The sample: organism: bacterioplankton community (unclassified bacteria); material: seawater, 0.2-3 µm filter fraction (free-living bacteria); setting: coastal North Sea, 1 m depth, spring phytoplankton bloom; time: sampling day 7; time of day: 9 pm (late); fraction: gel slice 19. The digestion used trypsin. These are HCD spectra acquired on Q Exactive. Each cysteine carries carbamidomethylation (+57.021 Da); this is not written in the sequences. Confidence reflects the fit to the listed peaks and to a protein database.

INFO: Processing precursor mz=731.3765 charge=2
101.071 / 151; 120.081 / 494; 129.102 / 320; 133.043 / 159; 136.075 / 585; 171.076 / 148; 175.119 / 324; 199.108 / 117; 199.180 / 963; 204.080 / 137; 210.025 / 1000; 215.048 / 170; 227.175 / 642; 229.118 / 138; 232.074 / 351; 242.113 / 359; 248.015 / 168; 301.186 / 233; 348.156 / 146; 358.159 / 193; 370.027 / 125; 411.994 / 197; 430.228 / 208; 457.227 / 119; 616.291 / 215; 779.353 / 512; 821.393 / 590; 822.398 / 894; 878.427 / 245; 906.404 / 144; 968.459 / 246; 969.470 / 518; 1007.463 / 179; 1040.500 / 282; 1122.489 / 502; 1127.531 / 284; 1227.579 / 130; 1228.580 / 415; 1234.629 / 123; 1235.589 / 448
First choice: LIIDEVYAN[Deamidated]EGPK, 98%
Formula: C66H104N14O23
Theoretical neutral mass: 1460.7399 Da
Precursor mass error: -1.0 ppm
Cleavages seen: 8 of 12
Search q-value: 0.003
Measured neutral mass: 1460.738 Da
Peak labels:
129.102 → y1-H2O
136.075 → imm(Y)
199.180 → a2
227.175 → b2
301.186 → y3
358.159 → internal IDE
430.228 → y4
457.227 → internal IDEV
616.291 → y6
779.353 → y7
878.427 → y8
1007.463 → y9
1122.489 → y10